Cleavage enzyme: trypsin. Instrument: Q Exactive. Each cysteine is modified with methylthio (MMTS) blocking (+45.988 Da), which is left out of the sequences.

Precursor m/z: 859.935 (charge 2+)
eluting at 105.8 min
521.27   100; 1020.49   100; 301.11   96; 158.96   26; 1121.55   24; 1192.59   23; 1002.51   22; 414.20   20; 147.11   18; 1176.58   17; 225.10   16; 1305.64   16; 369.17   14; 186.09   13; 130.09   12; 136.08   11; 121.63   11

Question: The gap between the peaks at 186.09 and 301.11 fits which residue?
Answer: A difference of 115.02 is observed; it matches aspartate (D), residue mass 115.03.

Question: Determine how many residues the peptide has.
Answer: A total of 16 residues.

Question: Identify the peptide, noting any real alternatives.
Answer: ANDILATPSDSLPNYK
How sure: 99%

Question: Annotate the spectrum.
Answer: 130.09 = y1-NH3, 136.08 = immonium Y, 147.11 = y1, 186.09 = b2, 301.11 = b3, 414.20 = b4, 521.27 = y4, 1020.49 = y9, 1121.55 = y10, 1192.59 = y11, 1305.64 = y12

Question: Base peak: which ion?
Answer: The identity of the m/z 521.27 peak is y4: the last 4 residues (PNYK), charge 1+.

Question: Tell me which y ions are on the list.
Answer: y1, y4, y9, y10, y11 and y12.

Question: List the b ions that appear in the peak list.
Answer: b2, b3 and b4.

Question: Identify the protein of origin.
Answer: Spindle pole body component SPC98 (SPC98, P53540), residues 496 to 511.